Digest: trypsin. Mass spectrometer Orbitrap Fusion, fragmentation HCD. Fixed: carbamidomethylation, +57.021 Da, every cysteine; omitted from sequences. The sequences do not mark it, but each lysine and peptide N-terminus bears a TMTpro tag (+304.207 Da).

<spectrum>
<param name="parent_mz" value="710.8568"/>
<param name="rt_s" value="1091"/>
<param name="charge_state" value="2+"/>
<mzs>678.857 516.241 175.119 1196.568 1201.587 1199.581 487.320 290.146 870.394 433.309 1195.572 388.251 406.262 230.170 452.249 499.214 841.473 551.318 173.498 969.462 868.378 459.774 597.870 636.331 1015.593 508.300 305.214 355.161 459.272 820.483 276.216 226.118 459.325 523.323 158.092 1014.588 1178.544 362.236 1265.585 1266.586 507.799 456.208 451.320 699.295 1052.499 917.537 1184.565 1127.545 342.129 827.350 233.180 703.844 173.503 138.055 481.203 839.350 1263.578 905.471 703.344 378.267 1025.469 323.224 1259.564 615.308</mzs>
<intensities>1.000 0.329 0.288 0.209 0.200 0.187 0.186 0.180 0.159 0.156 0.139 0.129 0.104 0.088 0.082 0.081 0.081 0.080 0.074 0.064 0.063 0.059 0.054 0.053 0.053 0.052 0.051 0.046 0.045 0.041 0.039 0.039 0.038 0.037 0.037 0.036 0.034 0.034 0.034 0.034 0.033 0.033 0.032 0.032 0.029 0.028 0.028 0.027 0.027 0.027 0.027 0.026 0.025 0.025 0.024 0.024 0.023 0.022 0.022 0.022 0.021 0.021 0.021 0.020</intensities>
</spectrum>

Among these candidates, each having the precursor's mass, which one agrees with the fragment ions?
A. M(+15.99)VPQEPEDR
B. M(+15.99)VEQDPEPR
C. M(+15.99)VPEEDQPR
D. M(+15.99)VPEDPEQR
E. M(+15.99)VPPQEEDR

Candidate A: M(+15.99)VPQEPEDR. Matched b and y fragment ions: 8 for A, 5 for B, 5 for C, 5 for D and 6 for E.

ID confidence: 98%
Peaks accounted for: {"175.119": "y1 +R", "290.146": "y2 +D", "516.241": "y4 +PE", "870.394": "y7 +PQE", "969.462": "y8 +V", "452.249": "b1 +M(+15.99)", "551.318": "b2 +V", "905.471": "b5 +PQE", "158.092": "y1-17", "499.214": "y4-17", "487.320": "b2-64", "841.473": "b5-64", "523.323": "a2", "678.857": "precursor-64^2", "342.129": "internal-PED", "355.161": "internal-PQE", "305.214": "cleaved tag"}